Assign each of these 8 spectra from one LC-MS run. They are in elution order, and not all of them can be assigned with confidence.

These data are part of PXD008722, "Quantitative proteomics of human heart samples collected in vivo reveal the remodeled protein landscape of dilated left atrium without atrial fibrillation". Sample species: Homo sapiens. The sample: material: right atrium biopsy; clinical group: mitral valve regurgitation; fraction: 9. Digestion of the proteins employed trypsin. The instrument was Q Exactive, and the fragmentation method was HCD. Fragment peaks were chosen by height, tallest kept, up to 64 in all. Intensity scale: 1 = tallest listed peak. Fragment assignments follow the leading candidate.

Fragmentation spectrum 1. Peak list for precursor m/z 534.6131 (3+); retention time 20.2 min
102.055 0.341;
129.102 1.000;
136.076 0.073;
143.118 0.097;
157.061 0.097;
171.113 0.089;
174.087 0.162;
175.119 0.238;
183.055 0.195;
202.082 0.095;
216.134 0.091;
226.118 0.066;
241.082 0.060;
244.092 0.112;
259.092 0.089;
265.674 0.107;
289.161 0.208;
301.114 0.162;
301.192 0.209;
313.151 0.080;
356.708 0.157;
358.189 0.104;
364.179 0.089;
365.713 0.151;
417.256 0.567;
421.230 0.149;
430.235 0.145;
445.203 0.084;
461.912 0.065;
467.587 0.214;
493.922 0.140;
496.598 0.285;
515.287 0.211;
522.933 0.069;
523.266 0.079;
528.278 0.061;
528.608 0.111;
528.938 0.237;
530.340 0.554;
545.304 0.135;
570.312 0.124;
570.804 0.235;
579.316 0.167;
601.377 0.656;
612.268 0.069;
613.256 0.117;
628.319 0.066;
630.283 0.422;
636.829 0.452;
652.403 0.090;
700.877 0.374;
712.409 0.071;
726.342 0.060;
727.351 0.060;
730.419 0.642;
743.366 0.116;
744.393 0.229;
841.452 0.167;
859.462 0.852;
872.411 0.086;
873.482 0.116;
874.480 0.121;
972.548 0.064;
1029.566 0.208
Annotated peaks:
mz,ion
175.119,y1
289.161,y2
417.256,y3
530.340,y4
265.674,y4 2+
601.377,y5
301.192,y5 2+
730.419,y6
365.713,y6 2+
859.462,y7
430.235,y7 2+
972.548,y8
1029.566,y9
515.287,y9 2+
579.316,y10 2+
636.829,y11 2+
700.877,y12 2+
467.587,y12 3+
744.393,y13 2+
496.598,y13 3+
202.082,b2
445.203,b4
630.283,b6
743.366,b7
872.411,b8
712.409,y6-H2O
356.708,y6-H2O 2+
841.452,y7-H2O
421.230,y7-H2O 2+
570.312,y10-H2O 2+
570.804,y10-NH3 2+
628.319,y11-NH3 2+
313.151,b3-NH3
612.268,b6-H2O
613.256,b6-NH3
726.342,b7-NH3
174.087,a2
528.608,prec-H2O 3+
528.938,prec-NH3 3+
143.118,int. GI-CO
171.113,int. GI
216.134,int. SK
241.082,int. EE-H2O
244.092,int. N(+0.98)Q
259.092,int. EE
301.114,int. N(+0.98)QG
102.055,E immonium
Suggested sequence: NSKN(+0.98)QGIEEALKNR (confidence 0.99)
Cleavages seen: 13 of 13; Measured neutral mass: 1600.817 Da

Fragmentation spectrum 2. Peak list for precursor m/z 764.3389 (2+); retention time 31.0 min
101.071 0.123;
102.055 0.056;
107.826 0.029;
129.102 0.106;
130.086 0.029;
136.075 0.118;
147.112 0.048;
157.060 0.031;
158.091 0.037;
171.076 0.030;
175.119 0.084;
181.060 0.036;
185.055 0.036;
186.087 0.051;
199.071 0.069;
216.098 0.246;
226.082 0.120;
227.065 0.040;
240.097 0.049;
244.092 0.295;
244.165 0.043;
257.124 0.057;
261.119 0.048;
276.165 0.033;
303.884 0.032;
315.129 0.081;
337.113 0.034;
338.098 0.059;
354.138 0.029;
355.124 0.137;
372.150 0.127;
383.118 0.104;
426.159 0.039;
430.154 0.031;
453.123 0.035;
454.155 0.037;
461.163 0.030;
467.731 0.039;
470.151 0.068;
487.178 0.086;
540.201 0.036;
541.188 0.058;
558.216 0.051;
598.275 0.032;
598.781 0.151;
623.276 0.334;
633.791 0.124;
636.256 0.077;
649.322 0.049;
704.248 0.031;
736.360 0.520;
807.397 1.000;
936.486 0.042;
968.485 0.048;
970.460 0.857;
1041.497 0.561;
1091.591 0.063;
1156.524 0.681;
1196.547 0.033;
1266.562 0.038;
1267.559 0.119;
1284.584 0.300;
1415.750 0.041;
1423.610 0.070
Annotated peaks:
mz,ion
175.119,y1
276.165,y2
623.276,y5
736.360,y6
807.397,y7
970.460,y8
1041.497,y9
1156.524,y10
1284.584,y11
244.092,b2
372.150,b3
487.178,b4
558.216,b5
158.091,y1-NH3
1266.562,y11-H2O
1267.559,y11-NH3
633.791,y11-H2O 2+
226.082,b2-H2O
227.065,b2-NH3
354.138,b3-H2O
355.124,b3-NH3
470.151,b4-NH3
540.201,b5-H2O
541.188,b5-NH3
704.248,b6-NH3
216.098,a2
157.060,int. N(-17.03)S-CO
185.055,int. N(-17.03)S
315.129,int. QDA
101.071,Q immonium
102.055,E immonium
136.075,Y immonium
Suggested sequence: NEQDAYAIN(-17.03)SYTR (confidence 0.70)
Measured neutral mass: 1526.663 Da

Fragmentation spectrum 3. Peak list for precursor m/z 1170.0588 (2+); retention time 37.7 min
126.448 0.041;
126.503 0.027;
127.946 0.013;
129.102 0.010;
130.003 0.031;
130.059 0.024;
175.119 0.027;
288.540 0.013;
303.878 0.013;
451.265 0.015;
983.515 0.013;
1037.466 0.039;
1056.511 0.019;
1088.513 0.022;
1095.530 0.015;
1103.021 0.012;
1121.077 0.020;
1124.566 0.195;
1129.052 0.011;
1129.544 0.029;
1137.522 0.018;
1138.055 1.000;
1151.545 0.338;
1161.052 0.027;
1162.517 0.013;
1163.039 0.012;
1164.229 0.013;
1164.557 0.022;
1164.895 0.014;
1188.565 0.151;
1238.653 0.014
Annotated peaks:
mz,ion
175.119,y1
451.265,y3
1151.545,y8
1188.565,b11
1037.466,y7-NH3
1056.511,b10-NH3
1124.566,b11-CH4SO
1138.055,prec-CH4SO 2+
1161.052,prec-H2O 2+
Suggested sequence: IREGM(+15.99)AALQSDPW(+31.99)QQELYR (confidence 0.35)
Measured neutral mass: 2338.103 Da

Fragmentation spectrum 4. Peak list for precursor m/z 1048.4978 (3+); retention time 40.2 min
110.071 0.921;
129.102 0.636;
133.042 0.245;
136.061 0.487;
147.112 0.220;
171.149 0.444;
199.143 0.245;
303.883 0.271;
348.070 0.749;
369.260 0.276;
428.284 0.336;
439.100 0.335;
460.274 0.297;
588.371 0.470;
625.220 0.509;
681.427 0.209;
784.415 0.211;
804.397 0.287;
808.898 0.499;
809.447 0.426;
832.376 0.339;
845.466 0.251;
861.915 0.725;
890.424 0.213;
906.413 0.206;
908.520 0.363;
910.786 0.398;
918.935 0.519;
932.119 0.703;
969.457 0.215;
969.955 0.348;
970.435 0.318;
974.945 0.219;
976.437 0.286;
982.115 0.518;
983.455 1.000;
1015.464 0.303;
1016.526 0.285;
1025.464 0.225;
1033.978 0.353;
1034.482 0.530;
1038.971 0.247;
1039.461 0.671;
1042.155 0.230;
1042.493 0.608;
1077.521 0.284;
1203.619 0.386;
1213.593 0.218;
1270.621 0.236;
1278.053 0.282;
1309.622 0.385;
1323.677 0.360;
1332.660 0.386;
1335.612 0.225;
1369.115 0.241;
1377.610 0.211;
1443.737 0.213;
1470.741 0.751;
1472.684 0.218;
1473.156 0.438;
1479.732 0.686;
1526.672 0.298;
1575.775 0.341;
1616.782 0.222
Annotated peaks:
mz,ion
147.112,y1
460.274,y4
588.371,y5
845.466,y8
1203.619,y11
1332.660,y12
1479.732,y13
1616.782,y14
808.898,y14 2+
1077.521,y19 2+
1213.593,y22 2+
1270.621,y23 2+
1472.684,y26 2+
982.115,y26 3+
199.143,b2
1526.672,b14
832.376,b15 2+
970.435,b17 2+
1278.053,b23 2+
1377.610,b25 2+
129.102,y1-H2O
1369.115,b25-NH3 2+
171.149,a2
1042.155,prec-H2O 3+
1042.493,prec-NH3 3+
110.071,H immonium
133.042,C(cam) immonium
Suggested sequence: VVC(+57.02)DENGSKGYAFVHFETQEAADKAIEK as its M+1 isotope (confidence 0.90)
Cleavages seen: 13 of 27; Measured neutral mass: 3142.472 Da (M+1 peak)

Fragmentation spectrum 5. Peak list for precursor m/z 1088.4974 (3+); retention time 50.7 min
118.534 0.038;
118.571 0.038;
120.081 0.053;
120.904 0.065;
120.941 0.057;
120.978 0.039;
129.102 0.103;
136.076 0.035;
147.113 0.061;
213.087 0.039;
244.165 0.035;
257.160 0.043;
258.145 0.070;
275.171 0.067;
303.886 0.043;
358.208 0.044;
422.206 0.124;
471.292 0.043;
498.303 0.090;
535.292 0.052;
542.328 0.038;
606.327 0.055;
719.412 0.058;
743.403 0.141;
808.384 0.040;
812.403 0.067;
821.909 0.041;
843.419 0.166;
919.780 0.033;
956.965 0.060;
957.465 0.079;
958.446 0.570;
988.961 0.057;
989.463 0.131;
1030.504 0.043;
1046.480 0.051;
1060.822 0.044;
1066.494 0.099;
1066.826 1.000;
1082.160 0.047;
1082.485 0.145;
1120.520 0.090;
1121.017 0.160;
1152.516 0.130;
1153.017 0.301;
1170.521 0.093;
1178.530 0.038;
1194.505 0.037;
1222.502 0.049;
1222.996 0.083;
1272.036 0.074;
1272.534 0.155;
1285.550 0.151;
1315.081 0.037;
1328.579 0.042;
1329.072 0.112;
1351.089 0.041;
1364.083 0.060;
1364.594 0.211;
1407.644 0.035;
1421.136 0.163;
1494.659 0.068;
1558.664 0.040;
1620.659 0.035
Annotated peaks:
mz,ion
147.113,y1
275.171,y2
422.206,y3
535.292,y4
606.327,y5
719.412,y6
988.961,y17 2+
1046.480,y18 2+
1152.516,y20 2+
498.303,b4
843.419,b7
958.446,b8
1170.521,b10
1285.550,b11
1620.659,b14
1222.502,b21 2+
1272.036,b22 2+
1328.579,b23 2+
1364.083,b24 2+
129.102,y1-H2O
257.160,y2-H2O
258.145,y2-NH3
358.208,y3-CH4SO
471.292,y4-CH4SO
542.328,y5-CH4SO
812.403,y14-H2O 2+
956.965,y17-CH4SO 2+
1120.520,y20-CH4SO 2+
1066.494,prec-CH4SO 3+
1082.160,prec-NH3 3+
120.081,F immonium
136.076,Y immonium
957.465,y17-CH4SO 2+ isotope
989.463,y17 2+ isotope
1066.826,prec-CH4SO 3+ isotope
1121.017,y20-CH4SO 2+ isotope
1153.017,y20 2+ isotope
1222.996,b21 2+ isotope
1272.534,b22 2+ isotope
1329.072,b23 2+ isotope
1364.594,b24 2+ isotope
Suggested sequence: IRLDETDDPDDYGDRESGC(+57.02)SFVLALM(+15.99)QK as its M+2 isotope (confidence 0.90)
Cleavages seen: 13 of 27; Measured neutral mass: 3262.470 Da (M+2 peak)

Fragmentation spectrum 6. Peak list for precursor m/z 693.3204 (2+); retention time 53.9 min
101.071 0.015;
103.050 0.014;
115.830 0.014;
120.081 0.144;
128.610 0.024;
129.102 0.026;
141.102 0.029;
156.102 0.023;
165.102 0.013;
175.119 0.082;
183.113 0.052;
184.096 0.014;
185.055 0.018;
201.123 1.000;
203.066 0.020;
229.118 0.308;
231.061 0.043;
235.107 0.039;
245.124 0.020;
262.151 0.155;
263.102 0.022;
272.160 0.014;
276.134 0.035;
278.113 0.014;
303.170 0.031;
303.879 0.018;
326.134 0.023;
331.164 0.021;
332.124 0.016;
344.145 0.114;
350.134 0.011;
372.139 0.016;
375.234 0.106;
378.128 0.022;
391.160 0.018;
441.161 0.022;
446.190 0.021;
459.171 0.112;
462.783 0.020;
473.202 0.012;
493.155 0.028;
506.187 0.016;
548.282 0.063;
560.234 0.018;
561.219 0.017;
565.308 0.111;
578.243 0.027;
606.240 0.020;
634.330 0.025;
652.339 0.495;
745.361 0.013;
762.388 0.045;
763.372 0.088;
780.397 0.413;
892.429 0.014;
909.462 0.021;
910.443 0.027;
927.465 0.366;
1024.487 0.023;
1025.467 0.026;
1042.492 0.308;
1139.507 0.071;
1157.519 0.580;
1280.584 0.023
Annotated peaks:
mz,ion
175.119,y1
262.151,y2
375.234,y3
565.308,y4
652.339,y5
780.397,y6
927.465,y7
1042.492,y8
1157.519,y9
229.118,b2
344.145,b3
459.171,b4
606.240,b5
245.124,y2-NH3
548.282,y4-NH3
634.330,y5-H2O
762.388,y6-H2O
763.372,y6-NH3
909.462,y7-H2O
910.443,y7-NH3
1024.487,y8-H2O
1025.467,y8-NH3
1139.507,y9-H2O
326.134,b3-H2O
441.161,b4-H2O
201.123,a2
578.243,a5
203.066,int. DD-CO
231.061,int. DD
235.107,int. DF-CO
263.102,int. DF
276.134,int. FQ
278.113,int. SW(+3.99)
378.128,int. DDF
391.160,int. DFQ
506.187,int. DDFQ
101.071,Q immonium
120.081,F immonium
Suggested sequence: DLDDFQSW(+3.99)LSR (confidence 0.90)
Cleavages seen: 9 of 10; Measured neutral mass: 1384.626 Da

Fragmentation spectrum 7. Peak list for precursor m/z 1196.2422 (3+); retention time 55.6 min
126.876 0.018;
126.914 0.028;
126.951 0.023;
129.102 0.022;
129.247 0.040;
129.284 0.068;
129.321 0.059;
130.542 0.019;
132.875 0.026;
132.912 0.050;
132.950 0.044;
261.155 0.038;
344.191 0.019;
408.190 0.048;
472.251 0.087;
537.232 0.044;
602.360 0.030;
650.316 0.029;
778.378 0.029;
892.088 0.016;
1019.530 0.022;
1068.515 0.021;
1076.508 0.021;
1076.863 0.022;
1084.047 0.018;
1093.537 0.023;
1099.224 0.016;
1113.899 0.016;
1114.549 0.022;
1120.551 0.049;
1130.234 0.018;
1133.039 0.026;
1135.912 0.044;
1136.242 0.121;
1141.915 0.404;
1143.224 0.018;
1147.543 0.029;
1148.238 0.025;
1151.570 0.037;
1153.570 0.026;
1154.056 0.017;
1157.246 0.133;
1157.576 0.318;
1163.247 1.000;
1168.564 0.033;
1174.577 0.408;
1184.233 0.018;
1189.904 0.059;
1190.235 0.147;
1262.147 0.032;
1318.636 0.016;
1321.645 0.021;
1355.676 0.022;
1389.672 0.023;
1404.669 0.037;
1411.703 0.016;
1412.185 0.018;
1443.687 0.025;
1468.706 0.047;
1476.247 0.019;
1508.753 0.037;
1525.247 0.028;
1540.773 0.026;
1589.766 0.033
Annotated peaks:
mz,ion
408.190,y3
537.232,y4
650.316,y5
778.378,y6
1443.687,b12
1404.669,b25 2+
1468.706,b26 2+
1525.247,b27 2+
1589.766,b28 2+
129.102,y1-H2O
344.191,y3-CH4SO
1189.904,prec-H2O 3+
1190.235,prec-NH3 3+
Suggested sequence: TSDFDTVFFVRQAARSDSGEYELSVQIENM(+15.99)K as its M+1 isotope (confidence 0.60)
Measured neutral mass: 3585.705 Da (M+1 peak)

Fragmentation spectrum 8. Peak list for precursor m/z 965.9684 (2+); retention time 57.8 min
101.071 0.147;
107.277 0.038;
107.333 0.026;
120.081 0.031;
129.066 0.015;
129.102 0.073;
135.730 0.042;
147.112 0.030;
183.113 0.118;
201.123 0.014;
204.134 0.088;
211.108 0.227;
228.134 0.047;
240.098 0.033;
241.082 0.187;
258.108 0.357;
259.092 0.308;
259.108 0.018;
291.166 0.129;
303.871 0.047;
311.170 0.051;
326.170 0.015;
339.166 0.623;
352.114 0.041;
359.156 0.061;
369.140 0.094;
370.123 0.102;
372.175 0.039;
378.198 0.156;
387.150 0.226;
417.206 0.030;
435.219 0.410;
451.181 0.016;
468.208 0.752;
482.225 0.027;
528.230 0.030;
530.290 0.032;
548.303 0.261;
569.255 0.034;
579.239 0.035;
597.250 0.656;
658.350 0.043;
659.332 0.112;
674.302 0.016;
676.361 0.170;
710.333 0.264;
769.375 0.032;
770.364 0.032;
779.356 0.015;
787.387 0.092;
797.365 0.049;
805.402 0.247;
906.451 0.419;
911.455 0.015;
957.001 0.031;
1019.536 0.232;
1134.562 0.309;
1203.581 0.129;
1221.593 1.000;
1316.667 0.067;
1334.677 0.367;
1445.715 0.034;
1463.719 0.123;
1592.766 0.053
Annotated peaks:
mz,ion
147.112,y1
204.134,y2
291.166,y3
378.198,y4
435.219,y5
548.303,y6
676.361,y7
805.402,y8
906.451,y9
1019.536,y10
1134.562,y11
1221.593,y12
1334.677,y13
1463.719,y14
1592.766,y15
228.134,b2
339.166,b3
468.208,b4
597.250,b5
710.333,b6
797.365,b7
129.102,y1-H2O
417.206,y5-H2O
530.290,y6-H2O
658.350,y7-H2O
659.332,y7-NH3
787.387,y8-H2O
1203.581,y12-H2O
1316.667,y13-H2O
1445.715,y14-H2O
211.108,b2-NH3
451.181,b4-NH3
579.239,b5-H2O
779.356,b7-H2O
311.170,a3
569.255,a5
769.375,a7
183.113,int. IS-H2O
201.123,int. IS
240.098,int. EQ-H2O
241.082,int. Q(-17.03)E
258.108,int. EQ
259.092,int. EE
352.114,int. Q(-17.03)EE-H2O
359.156,int. TEQ
370.123,int. Q(-17.03)EE
372.175,int. EEI
101.071,Q immonium
Suggested sequence: NLQ(-17.03)EEISDLTEQLGSSGK (confidence 0.45) or N(-17.03)LQEEISDLTEQLGSSGK (confidence 0.25)
These differ only in where the modification sits.
Measured neutral mass: 1929.922 Da